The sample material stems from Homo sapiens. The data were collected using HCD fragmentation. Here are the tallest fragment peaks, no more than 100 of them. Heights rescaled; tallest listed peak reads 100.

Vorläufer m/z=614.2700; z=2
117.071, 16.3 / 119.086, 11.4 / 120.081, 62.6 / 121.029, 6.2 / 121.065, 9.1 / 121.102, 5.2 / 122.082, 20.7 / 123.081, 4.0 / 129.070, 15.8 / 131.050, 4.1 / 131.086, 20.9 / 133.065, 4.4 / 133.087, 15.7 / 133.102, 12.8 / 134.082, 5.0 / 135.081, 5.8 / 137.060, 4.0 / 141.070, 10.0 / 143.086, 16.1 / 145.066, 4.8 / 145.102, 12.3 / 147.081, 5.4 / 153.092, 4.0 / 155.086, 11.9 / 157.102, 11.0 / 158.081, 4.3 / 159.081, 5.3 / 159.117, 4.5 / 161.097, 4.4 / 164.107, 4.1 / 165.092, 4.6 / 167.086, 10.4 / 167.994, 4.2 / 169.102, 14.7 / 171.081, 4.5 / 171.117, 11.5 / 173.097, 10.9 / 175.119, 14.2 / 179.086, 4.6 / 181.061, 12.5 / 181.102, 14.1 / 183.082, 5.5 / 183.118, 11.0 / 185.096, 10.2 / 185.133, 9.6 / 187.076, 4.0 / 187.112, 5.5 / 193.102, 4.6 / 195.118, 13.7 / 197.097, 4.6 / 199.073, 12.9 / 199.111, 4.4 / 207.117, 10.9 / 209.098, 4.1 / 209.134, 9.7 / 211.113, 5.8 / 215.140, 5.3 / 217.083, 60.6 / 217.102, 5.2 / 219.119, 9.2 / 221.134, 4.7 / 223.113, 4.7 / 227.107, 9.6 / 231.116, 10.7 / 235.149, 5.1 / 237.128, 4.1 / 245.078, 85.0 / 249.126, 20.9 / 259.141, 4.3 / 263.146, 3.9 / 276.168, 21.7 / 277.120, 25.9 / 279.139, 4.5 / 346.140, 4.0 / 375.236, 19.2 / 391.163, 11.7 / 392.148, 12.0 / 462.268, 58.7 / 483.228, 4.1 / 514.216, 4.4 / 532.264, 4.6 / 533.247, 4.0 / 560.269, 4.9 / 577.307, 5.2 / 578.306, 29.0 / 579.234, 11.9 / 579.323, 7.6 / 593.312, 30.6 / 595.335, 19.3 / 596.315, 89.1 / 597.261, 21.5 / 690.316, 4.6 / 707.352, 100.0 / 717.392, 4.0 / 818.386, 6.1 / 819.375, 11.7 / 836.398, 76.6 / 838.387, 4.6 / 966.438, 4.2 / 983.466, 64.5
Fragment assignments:
| m/z | ion |
|---|---|
| 120.081 | Imm-F |
| 175.119 | y1 |
| 217.083 | a2 |
| 245.078 | b2 |
| 249.126 | internal EF-CO |
| 259.141 | y2-NH3 |
| 276.168 | y2 |
| 277.120 | internal EF |
| 375.236 | y3 |
| 391.163 | internal FEN |
| 392.148 | b3 |
| 462.268 | y4 |
| 483.228 | y8-H2O²⁺ |
| 593.312 | y5 |
| 707.352 | y6 |
| 818.386 | y7-H2O |
| 819.375 | y7-NH3 |
| 836.398 | y7 |
| 966.438 | y8-NH3 |
| 983.466 | y8 |
Best candidate: DEFENMSVTR
Conf.: very high, 99%
Calculated monoisotopic mass: 1226.5238 Da; Precursor mass error: +1.4 ppm; Share of listed intensity explained: 48%; Protein: Serine/threonine-protein kinase PAK 4 (PAK4, O96013); Position in protein: 87-96; Taxon: Homo sapiens; Measured neutral mass: 1226.525 Da